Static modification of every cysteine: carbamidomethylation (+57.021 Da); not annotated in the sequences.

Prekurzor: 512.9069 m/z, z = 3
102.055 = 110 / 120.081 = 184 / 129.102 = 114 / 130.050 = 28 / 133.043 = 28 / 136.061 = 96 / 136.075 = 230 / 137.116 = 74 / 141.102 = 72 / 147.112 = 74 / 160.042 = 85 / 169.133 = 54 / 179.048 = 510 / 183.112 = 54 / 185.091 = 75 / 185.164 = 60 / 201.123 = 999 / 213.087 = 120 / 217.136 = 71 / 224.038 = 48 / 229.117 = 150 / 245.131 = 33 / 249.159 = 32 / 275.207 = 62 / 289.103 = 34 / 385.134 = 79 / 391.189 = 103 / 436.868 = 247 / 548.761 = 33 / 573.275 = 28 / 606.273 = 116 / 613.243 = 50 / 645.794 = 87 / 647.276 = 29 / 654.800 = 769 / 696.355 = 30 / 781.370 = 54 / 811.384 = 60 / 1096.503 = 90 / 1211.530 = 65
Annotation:
* 147.112 = y1
* 275.207 = y2
* 696.355 = y5
* 811.384 = y6
* 1096.503 = y9
* 548.761 = y9^2+
* 1211.530 = y10
* 606.273 = y10^2+
* 654.800 = y11^2+
* 436.868 = y11^3+
* 229.117 = b2
* 613.243 = b6
* 129.102 = y1-H2O
* 645.794 = y11-H2O^2+
* 201.123 = a2
* 185.091 = PN(deam)-CO internal
* 213.087 = PN(deam) internal
* 385.134 = PN(deam)GD internal
* 102.055 = imm. E
* 136.075 = imm. Y
Candidate sequences:
#1 DLPN(deam)GDIDEYEKK: 99%
Modified residues: deamidation on N4
Molecular formula: C66H101N15O27
Matched intensity: 68%
Cleavages seen: 8 of 12
Protein match: ATP-dependent RNA helicase DDX50 (DDX50, Q9BQ39)
Location: 95-107
Protein's organism: Homo sapiens
Observed mass: 1535.699 Da
Order taken from the database: D1-L2, G5-D6, E9-E11

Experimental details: Sample origin: Homo sapiens. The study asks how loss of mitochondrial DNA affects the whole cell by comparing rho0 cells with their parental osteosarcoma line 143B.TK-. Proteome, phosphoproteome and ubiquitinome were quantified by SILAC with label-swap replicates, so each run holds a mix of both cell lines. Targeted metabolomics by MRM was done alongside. Experimental condition: material: cells; strain: 143B.TK- and its rho0 derivative (mixed); method: SILAC labelling, Q Exactive; silac mix: rho0 cells versus parental 143B.TK- cells; fraction: pH 3. Protein digestion was performed with trypsin. Fragmentation | HCD.